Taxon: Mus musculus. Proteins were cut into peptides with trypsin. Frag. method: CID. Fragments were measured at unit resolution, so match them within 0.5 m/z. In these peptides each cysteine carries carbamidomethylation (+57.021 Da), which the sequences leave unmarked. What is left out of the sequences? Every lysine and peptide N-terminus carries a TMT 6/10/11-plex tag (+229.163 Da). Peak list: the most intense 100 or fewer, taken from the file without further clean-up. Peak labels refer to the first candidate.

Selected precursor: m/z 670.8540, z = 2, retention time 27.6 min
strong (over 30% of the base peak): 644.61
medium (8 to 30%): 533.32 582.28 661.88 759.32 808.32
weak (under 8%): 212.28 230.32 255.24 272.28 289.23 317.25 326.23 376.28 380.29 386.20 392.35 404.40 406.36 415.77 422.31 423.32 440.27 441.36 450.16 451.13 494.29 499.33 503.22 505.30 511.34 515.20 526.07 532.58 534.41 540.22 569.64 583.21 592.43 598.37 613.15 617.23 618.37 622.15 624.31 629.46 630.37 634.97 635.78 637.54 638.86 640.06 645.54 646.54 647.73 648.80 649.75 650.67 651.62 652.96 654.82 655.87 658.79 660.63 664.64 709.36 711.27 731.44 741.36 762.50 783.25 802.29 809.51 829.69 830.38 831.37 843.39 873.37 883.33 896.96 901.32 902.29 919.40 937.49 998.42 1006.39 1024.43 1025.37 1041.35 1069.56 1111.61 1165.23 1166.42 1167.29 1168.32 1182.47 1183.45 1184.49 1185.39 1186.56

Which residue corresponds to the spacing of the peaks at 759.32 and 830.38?
The spacing of 71.06 matches alanine (A), whose residue mass is 71.04.

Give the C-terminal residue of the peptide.
That is arginine (R).

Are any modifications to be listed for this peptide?
No, nothing to report.

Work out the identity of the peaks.
  440.27 y(4)
  582.28 y(6)
  808.32 y(8)
  1024.43 y(10)
  533.32 b(3)
  759.32 b(5)
  830.38 b(6)
  901.32 b(7)
  1069.56 b(9)
  255.24 y(2)-NH3
  505.30 a(3)
  661.88 parent-H2O++
  441.36 y(4) iso1
  534.41 b(3) iso1
  583.21 y(6) iso1
  809.51 y(8) iso1
  831.37 b(6) iso1
  902.29 b(7) iso1
  1025.37 y(10) iso1

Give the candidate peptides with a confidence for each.
SSEPEAAPAPR
Confidence: 99%

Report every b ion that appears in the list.
b3, b5, b6, b7 and b9.